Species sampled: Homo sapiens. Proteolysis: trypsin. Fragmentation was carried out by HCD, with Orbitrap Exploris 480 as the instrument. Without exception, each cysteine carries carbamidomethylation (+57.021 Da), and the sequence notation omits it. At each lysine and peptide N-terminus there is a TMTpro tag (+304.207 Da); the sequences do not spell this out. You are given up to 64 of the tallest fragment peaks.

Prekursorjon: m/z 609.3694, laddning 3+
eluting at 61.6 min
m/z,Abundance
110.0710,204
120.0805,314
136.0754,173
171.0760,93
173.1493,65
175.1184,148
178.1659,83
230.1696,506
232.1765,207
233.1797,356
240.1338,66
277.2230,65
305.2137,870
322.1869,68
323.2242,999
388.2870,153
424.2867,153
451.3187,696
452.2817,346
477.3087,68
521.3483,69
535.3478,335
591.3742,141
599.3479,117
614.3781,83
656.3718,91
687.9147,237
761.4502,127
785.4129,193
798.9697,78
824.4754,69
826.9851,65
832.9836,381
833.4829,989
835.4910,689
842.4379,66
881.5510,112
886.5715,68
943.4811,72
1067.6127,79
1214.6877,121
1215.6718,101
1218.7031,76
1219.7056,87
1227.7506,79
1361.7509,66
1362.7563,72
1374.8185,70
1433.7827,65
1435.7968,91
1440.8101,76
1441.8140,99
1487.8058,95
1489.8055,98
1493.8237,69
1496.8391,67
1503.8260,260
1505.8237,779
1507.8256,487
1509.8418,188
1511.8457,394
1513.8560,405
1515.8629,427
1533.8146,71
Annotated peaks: 451.3187 is y1; 521.3483 is y4++; 1227.7506 is y6; 614.3781 is y6++; 1374.8185 is y7; 687.9147 is y7++; 452.2817 is b1; 599.3479 is b2; 656.3718 is b3; 785.4129 is b4; 842.4379 is b5; 943.4811 is b6; 424.2867 is a1; 120.0805 is immonium F; 305.2137 is tag ion
Call: FFGEGTKK
Reliability: 99%
Chemical formula: C67[13C]21H139N13[15N]6O21 | Monoisotopic mass: 1825.0920 Da | Bond coverage: 7 of 7 | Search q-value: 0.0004 | Taxon: Homo sapiens | Stretches of unproven order: none